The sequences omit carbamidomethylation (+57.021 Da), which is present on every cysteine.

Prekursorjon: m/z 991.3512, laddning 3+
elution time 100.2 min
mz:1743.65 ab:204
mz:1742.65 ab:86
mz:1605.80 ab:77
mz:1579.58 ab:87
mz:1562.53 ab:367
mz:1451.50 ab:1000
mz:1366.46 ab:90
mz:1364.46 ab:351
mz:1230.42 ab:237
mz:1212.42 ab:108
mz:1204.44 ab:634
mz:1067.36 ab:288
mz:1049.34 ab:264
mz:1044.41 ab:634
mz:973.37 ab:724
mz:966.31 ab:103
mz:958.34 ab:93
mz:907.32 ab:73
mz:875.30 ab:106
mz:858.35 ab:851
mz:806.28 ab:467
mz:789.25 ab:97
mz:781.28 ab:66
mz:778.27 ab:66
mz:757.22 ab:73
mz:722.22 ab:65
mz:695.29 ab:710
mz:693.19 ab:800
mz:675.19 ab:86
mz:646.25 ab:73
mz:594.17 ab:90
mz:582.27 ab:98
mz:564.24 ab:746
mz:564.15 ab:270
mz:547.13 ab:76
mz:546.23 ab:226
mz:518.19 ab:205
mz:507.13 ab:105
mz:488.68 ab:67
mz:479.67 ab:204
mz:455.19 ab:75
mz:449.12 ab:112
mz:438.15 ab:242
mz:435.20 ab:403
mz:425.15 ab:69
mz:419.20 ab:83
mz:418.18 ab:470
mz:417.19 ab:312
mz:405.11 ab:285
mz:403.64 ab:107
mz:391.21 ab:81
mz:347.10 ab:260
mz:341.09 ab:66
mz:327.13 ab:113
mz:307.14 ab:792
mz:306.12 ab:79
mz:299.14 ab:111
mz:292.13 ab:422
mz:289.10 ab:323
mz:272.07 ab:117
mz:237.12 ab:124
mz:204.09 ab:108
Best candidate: CQCDELCTYYQSCCADYMEQCK (confidence 99%)
Modifications: only the fixed ones | Precursor mass error: -1.3 ppm | Matched intensity: 86% | Backbone bonds with an ion: 19 of 21 | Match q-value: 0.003 | Source protein: Vitronectin (Vtn, P29788) | Organism: Mus musculus | Measured neutral mass: 2971.032 Da
Matched peaks:
ion	m/z
b_2-NH3	272.07
b_2	289.10
internal YQ	292.13
internal YY-CO	299.14
y_2	307.14
internal YY	327.13
internal CAD	347.10
internal CDE	405.11
y_3-H2O	417.19
y_3-NH3	418.18
internal CTY	425.15
y_3	435.20
b_3	449.12
internal YYQ	455.19
internal CCAD	507.13
internal CDEL	518.19
y_4-H2O	546.23
b_4-NH3	547.13
b_4	564.15
y_4	564.24
b_5-H2O	675.19
b_5	693.19
y_5	695.29
y_12-H2O++	781.28
b_6-NH3	789.25
b_6	806.28
y_6	858.35
b_7	966.31
y_7	973.37
y_8	1044.41
b_8-H2O	1049.34
b_8	1067.36
y_9	1204.44
b_9-H2O	1212.42
b_9	1230.42
y_10	1364.46
y_11	1451.50
y_12-NH3	1562.53
y_12	1579.58
y_13	1742.65

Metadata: Sample organism: Mus musculus. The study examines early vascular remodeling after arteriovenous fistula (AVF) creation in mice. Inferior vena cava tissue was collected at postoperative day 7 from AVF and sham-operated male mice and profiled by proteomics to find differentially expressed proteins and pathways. Conditions of this sample: material: inferior vena cava tissue; time: postoperative day 7. Digestion of the proteins employed trypsin. Instrument used: Q Exactive HF.